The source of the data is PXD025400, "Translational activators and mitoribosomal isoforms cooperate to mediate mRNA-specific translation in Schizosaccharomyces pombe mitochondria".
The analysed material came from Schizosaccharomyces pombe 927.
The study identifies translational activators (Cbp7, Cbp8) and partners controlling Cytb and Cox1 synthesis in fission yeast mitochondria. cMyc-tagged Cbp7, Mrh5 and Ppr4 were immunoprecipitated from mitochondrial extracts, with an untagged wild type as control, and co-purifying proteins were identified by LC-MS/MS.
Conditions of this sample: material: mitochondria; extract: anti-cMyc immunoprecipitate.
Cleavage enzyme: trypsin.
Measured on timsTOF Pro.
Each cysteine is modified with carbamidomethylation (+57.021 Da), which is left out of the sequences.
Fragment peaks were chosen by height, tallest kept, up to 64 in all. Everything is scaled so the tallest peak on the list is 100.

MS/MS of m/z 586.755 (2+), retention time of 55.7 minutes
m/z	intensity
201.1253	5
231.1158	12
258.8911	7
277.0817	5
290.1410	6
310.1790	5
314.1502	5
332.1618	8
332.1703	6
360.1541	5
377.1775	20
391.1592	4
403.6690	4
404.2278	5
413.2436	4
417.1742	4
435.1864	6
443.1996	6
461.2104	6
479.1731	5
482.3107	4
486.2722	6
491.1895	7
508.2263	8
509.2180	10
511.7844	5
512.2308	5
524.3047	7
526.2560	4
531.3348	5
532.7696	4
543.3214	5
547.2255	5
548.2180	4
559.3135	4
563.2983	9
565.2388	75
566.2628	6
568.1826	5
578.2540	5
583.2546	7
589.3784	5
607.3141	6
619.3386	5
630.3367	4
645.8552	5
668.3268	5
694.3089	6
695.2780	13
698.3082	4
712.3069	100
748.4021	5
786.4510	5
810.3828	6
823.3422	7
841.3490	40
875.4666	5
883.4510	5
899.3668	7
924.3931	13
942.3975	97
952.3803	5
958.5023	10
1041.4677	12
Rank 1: MVTEFGMSDR
Conf.: firm, 99%
Modifications: none
Intensity explained: 65%
Bonds covered: 6 of 9
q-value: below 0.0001
Protein match: ATP-dependent zinc metalloprotease YME1 homolog (SPCC965.04c, O59824)
Location: 619-628
Protein's organism: Schizosaccharomyces pombe
Neutral mass: 1171.495 Da
Residues the ladder does not order: G6-M7, S8-R10
Fragment assignments:
231.1158 b2
314.1502 b3-H2O
332.1618 b3
360.1541 y3-NH3
377.1775 y3
435.1864 internal-TEFG
443.1996 b4-H2O
461.2104 b4
491.1895 y4-NH3
512.2308 y9-H2O²⁺
547.2255 y5-H2O
548.2180 y5-NH3
565.2388 y5
695.2780 y6-NH3
712.3069 y6
823.3422 y7-H2O
841.3490 y7
924.3931 y8-H2O
942.3975 y8
1041.4677 y9